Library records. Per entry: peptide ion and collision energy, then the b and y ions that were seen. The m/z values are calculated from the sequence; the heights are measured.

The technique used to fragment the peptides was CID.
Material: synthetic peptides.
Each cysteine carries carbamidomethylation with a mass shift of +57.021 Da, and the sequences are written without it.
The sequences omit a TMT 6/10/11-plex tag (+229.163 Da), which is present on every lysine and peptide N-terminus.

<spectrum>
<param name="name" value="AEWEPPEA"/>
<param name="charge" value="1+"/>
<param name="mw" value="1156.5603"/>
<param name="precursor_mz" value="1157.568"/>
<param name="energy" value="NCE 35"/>
<mz_array>413.20 430.25 616.33 745.37 842.42 1068.52</mz_array>
<intensity_array>50 110 160 999 80 130</intensity_array>
<ion>"y4" "b2" "b3" "b4" "b5" "b7"</ion>
</spectrum>

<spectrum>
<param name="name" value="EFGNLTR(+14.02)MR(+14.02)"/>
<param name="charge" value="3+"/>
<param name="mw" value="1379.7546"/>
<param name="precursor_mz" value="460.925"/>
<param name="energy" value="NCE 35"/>
<mz_array>189.13 245.65 296.17 320.18 352.72 359.21 409.74 438.25 490.29 506.28 511.78 531.30 563.30 591.34 596.82 677.35 704.42 790.43 818.47 875.49 891.48</mz_array>
<intensity_array>460 40 110 330 180 370 90 100 50 260 509 519 440 100 460 999 20 230 20 10 90</intensity_array>
<ion>"y1" "y3 2+" "y4 2+" "y2" "y5 2+" "b1" "y6 2+" "y7 2+" "y3" "b2" "y8 2+" "b7 2+" "b3" "y4" "b8 2+" "b4" "y5" "b5" "y6" "y7" "b6"</ion>
</spectrum>

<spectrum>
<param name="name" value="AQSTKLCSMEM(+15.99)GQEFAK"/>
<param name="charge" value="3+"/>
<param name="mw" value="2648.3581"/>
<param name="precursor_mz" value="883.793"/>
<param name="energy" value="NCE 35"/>
<mz_array>376.28 447.31 487.81 544.35 594.38 624.36 667.88 723.42 733.40 797.92 851.48 908.50 1028.50 1102.03 1137.55 1247.72</mz_array>
<intensity_array>333 333 166 166 500 166 333 333 333 999 999 500 333 333 166 666</intensity_array>
<ion>"y1" "y2" "b5 2+" "b6 2+" "y3" "b7 2+" "b8 2+" "y4" "b9 2+" "b10 2+" "y5" "y6" "b14 2+" "b15 2+" "b16 2+" "b7"</ion>
</spectrum>

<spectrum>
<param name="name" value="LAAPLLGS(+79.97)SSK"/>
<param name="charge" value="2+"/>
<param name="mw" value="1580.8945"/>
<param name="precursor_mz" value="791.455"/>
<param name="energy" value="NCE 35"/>
<mz_array>343.25 376.28 414.29 444.23 463.31 485.33 500.77 549.29 550.34 582.38 584.81 620.33 695.47 717.34 774.36 808.55 865.57 887.44 1000.53 1032.57 1097.58 1119.60 1168.62 1206.63 1239.65</mz_array>
<intensity_array>549 360 400 10 80 999 70 60 430 60 80 80 210 40 350 240 80 80 310 10 440 30 120 140 170</intensity_array>
<ion>"b1" "y1" "b2" "y6 2+" "y2" "b3" "y7 2+" "y8 2+" "y3" "b4" "y9 2+" "y10 2+" "b5" "y4" "y5" "b6" "b7" "y6" "y7" "b8" "y8" "b9" "y9" "b10" "y10"</ion>
</spectrum>

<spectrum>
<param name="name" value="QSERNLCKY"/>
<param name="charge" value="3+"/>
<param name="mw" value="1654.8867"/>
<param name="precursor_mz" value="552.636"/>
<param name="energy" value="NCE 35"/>
<mz_array>182.08 350.19 358.23 365.71 406.73 422.73 445.26 463.75 479.27 539.34 541.80 559.28 574.30 606.32 649.84 699.37 730.40 737.91 812.45 844.45 926.50</mz_array>
<intensity_array>115 154 307 500 77 807 230 230 115 807 999 77 577 115 384 692 115 115 346 154 269</intensity_array>
<ion>"y1" "y3 2+" "b1" "b4 2+" "y4 2+" "b5 2+" "b2" "y5 2+" "b6 2+" "y2" "y6 2+" "b7 2+" "b3" "y7 2+" "y8 2+" "y3" "b4" "b8 2+" "y4" "b5" "y5"</ion>
</spectrum>

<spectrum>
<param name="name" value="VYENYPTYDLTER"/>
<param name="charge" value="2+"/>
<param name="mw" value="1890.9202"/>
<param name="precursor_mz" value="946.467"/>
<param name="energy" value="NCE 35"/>
<mz_array>304.16 329.24 405.21 492.30 518.29 621.34 633.32 735.39 897.43 898.45 994.48 995.50 1096.55 1157.55 1259.61 1271.59 1374.64 1400.63 1487.73 1563.70 1588.77 1717.82</mz_array>
<intensity_array>10 270 30 220 979 440 90 609 120 999 919 300 100 290 100 490 929 250 100 759 50 230</intensity_array>
<ion>"y2" "b1" "y3" "b2" "y4" "b3" "y5" "b4" "y7" "b5" "y8" "b6" "b7" "y9" "b8" "y10" "b9" "y11" "b10" "y12" "b11" "b12"</ion>
</spectrum>

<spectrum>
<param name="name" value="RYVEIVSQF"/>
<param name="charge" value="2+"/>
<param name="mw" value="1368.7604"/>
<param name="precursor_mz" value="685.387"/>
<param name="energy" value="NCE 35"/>
<mz_array>294.14 381.18 386.27 389.23 445.77 480.25 495.30 538.82 549.33 602.85 648.40 777.45 890.53 989.60 1076.63 1204.69</mz_array>
<intensity_array>40 70 30 360 250 30 559 390 30 999 110 290 380 749 240 60</intensity_array>
<ion>"y2" "y3" "b1" "b4 2+" "b5 2+" "y4" "b6 2+" "b7 2+" "b2" "b8 2+" "b3" "b4" "b5" "b6" "b7" "b8"</ion>
</spectrum>

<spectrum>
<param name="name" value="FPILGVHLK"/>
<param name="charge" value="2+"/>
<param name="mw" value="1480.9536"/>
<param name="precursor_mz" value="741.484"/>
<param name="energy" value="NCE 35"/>
<mz_array>376.28 377.24 391.76 448.30 474.29 489.36 497.31 504.84 553.85 587.38 626.42 700.46 725.49 757.48 782.51 856.55 895.59 993.61 1008.68 1105.73 1106.69</mz_array>
<intensity_array>290 490 20 50 40 270 20 20 350 170 480 240 100 130 330 240 170 200 20 999 549</intensity_array>
<ion>"y1" "b1" "y5 2+" "y6 2+" "b2" "y2" "b7 2+" "y7 2+" "b8 2+" "b3" "y3" "b4" "y4" "b5" "y5" "b6" "y6" "b7" "y7" "y8" "b8"</ion>
</spectrum>

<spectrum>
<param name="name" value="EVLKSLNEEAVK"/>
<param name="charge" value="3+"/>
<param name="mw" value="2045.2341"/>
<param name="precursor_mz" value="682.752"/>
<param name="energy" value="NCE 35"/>
<mz_array>273.69 338.22 359.21 376.28 402.74 458.28 459.76 464.82 475.34 508.33 516.30 546.38 564.87 571.37 621.89 675.42 686.42 738.45 750.94 786.46 794.99 804.47 835.99 844.52 918.51 928.62 1015.66 1031.59 1118.63 1128.74 1242.78</mz_array>
<intensity_array>30 20 70 749 10 20 30 320 430 440 40 440 440 40 460 240 110 10 999 799 10 200 330 190 679 90 60 50 90 50 20</intensity_array>
<ion>"y3 2+" "y4 2+" "b1" "y1" "y5 2+" "b2" "y6 2+" "b4 2+" "y2" "b5 2+" "y7 2+" "y3" "b6 2+" "b3" "b7 2+" "y4" "b8 2+" "y9 2+" "b9 2+" "b10 2+" "y10 2+" "y5" "b11 2+" "y11 2+" "y6" "b4" "b5" "y7" "y8" "b6" "b7"</ion>
</spectrum>

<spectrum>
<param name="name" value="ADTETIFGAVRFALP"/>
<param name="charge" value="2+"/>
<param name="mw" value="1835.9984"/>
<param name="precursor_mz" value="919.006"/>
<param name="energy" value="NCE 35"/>
<mz_array>301.21 416.23 517.28 603.36 646.32 695.88 702.43 711.39 747.37 769.41 773.47 804.93 830.49 860.46 861.47 977.56 1007.52 1064.55 1090.64 1135.58 1191.69 1234.65 1320.73 1421.78 1536.81 1537.82 1608.86</mz_array>
<intensity_array>10 90 10 30 50 60 20 20 90 60 30 519 120 170 999 40 60 20 40 20 70 20 10 60 30 10 20</intensity_array>
<ion>"b1" "b2" "b3" "y5" "b4" "b11 2+" "y6" "y13 2+" "b5" "b12 2+" "y7" "b13 2+" "y8" "b6" "b14 2+" "y9" "b7" "b8" "y10" "b9" "y11" "b10" "y12" "y13" "y14" "b12" "b13"</ion>
</spectrum>

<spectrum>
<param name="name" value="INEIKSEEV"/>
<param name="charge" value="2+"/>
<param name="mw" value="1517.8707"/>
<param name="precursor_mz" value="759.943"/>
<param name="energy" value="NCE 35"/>
<mz_array>343.25 457.30 528.84 572.36 586.34 588.82 636.88 699.42 701.40 820.46 933.55 1062.59 1176.63 1272.76</mz_array>
<intensity_array>100 120 80 90 210 20 450 110 999 150 180 50 290 10</intensity_array>
<ion>"b1" "b2" "b5 2+" "b6 2+" "b3" "y8 2+" "b7 2+" "b4" "b8 2+" "y5" "y6" "y7" "y8" "b7"</ion>
</spectrum>

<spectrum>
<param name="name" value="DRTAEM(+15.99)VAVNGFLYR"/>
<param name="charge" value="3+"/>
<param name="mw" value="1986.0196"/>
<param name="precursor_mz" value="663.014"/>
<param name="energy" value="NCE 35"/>
<mz_array>401.72 475.23 524.77 560.29 609.82 655.36 695.35 768.89 769.40 825.43 868.47 906.96 939.50</mz_array>
<intensity_array>500 250 250 500 999 250 500 500 749 749 500 500 500</intensity_array>
<ion>"b5 2+" "b6 2+" "b7 2+" "b8 2+" "b9 2+" "y5" "b11 2+" "b12 2+" "y6" "b13 2+" "y7" "b14 2+" "y8"</ion>
</spectrum>